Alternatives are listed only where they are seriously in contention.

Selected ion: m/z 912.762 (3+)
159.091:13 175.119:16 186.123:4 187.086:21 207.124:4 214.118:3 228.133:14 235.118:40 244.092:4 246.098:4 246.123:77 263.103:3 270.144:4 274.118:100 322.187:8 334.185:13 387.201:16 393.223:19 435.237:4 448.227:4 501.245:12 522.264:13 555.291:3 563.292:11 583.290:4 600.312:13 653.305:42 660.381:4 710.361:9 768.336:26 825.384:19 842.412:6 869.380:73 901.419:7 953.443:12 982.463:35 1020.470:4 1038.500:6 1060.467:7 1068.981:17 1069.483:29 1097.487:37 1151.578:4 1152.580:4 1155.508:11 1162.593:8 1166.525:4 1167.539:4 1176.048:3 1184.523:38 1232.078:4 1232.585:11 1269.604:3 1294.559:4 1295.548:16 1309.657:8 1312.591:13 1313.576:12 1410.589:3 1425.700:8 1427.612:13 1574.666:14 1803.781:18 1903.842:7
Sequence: SWLNVPHVTQFDQSDITDMEAFR
Confidence: confident
Monoisotopic mass: 2735.2650 Da | Share of listed intensity explained: 85% | Protein match: Dihydrolipoyllysine-residue acetyltransferase component of pyruvate dehydrogenase complex (aceF, Q59638) | Residues: 338-360 | Neutral mass: 2735.264 Da | Residues the ladder does not order: S1-W2, H7-V8, T9-Q10
Fragment matches: b2+ (274.118); a2+ (246.123); y7+ (869.380); y5+ (653.305); int. PH (235.118); y10+ (1184.523); y9+ (1097.487); y8+ (982.463); y18++ isotope (1069.483); y6+ (768.336); y3+ (393.223); y15+ (1803.781); y18++ (1068.981); y11-NH3+ (1295.548); y1+ (175.119); b3+ (387.201); y13+ (1574.666); int. LN (228.133); y11+ (1312.591); y12+ (1427.612); Imm-W (159.091); y4+ (522.264); b5+ (600.312); int. VPH (334.185); b4+ (501.245); int. PHVTQ (563.292); y21++ isotope (1232.585); int. PHVTQF (710.361); y2+ (322.187); b10+ (1162.593); b11+ (1309.657); y18-NH3++ (1060.467); int. DQ (244.092); int. PHVT (435.237); int. PH-CO (207.124); y21++ (1232.078); y11-H2O+ (1294.559); y10-H2O+ (1166.525); int. NVPH (448.227); y17++ (1020.470); b5-NH3+ (583.290); int. NV-CO (186.123); y12-NH3+ (1410.589); int. NV (214.118); int. FD (263.103)

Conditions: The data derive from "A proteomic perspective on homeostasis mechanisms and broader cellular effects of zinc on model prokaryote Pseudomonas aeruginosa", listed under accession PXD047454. Organism: Pseudomonas aeruginosa PAO1. Conditions of this sample: material: cells; medium: M9 minimal medium; time: 16 h (mid-log phase). The digest was prepared with trypsin. Measurements were performed with Q Exactive as the instrument.